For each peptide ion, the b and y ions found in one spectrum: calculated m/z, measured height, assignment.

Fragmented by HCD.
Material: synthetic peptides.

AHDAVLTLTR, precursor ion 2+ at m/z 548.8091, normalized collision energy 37
BEGIN PEAKS
(1025.574,10) <y9>
(888.515,999) <y8>
(773.488,519) <y7>
(702.451,220) <y6>
(607.320,10) <b6>
(603.382,320) <y5>
(513.291,220) <y9(2+)>
(494.236,40) <b5>
(490.298,130) <y4>
(395.167,130) <b4>
(389.251,40) <y3>
(324.130,340) <b3>
(276.167,40) <y2>
(209.103,939) <b2>
(175.119,180) <y1>
END PEAKS

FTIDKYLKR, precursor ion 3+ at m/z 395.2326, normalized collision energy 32
BEGIN PEAKS
(935.567,20) <y7>
(822.483,989) <y6>
(707.456,450) <y5>
(579.361,999) <y4>
(518.811,629) <y8(2+)>
(468.287,519) <y7(2+)>
(416.298,490) <y3>
(411.745,709) <y6(2+)>
(354.232,460) <y5(2+)>
(303.214,190) <y2>
(290.184,40) <y4(2+)>
(249.123,130) <b2>
(175.119,410) <y1>
END PEAKS

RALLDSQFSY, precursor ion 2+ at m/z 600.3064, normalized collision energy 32
BEGIN PEAKS
(1018.532,140) <b9>
(931.500,450) <b8>
(784.431,999) <b7>
(656.373,150) <b6>
(569.341,400) <b5>
(509.769,40) <b9(2+)>
(466.253,30) <b8(2+)>
(454.314,140) <b4>
(416.182,30) <y3>
(392.719,20) <b7(2+)>
(341.230,60) <b3>
(328.690,40) <b6(2+)>
(269.113,480) <y2>
(228.146,20) <b2>
(182.081,509) <y1>
END PEAKS

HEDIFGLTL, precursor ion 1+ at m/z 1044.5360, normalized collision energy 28
BEGIN PEAKS
(913.441,450) <b8>
(812.394,999) <b7>
(699.310,450) <b6>
(642.288,579) <b5>
(495.220,649) <b4>
(382.136,430) <b3>
(267.109,250) <b2>
END PEAKS